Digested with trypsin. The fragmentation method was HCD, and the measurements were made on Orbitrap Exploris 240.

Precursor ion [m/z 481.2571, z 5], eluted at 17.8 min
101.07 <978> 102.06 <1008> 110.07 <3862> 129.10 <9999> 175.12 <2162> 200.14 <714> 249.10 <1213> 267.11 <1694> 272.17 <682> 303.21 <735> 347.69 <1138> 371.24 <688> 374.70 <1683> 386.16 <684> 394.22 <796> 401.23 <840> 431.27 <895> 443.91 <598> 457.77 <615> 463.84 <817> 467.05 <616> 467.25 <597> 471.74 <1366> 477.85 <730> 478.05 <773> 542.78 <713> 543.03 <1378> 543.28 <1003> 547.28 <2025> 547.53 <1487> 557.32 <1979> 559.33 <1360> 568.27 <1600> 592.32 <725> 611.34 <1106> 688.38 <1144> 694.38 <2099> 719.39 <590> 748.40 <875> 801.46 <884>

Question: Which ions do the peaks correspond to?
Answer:
  175.12 y1
  303.21 y2
  431.27 y3
  559.33 y4
  688.38 y5
  801.46 y6
  401.23 y6 2+
  457.77 y7 2+
  394.22 y9 3+
  719.39 y11 2+
  592.32 y14 3+
  467.05 y19 5+
  200.14 b2
  547.28 b10 2+
  477.85 precursor-NH3 5+
  101.07 Imm-Q
  102.06 Imm-E
  110.07 Imm-H
  467.25 y19 5+ isotope
  478.05 precursor-NH3 5+ isotope

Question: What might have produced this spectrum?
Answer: AKQQGDHSLKEHELLEQQKR
How sure: very strong
Next best: none in contention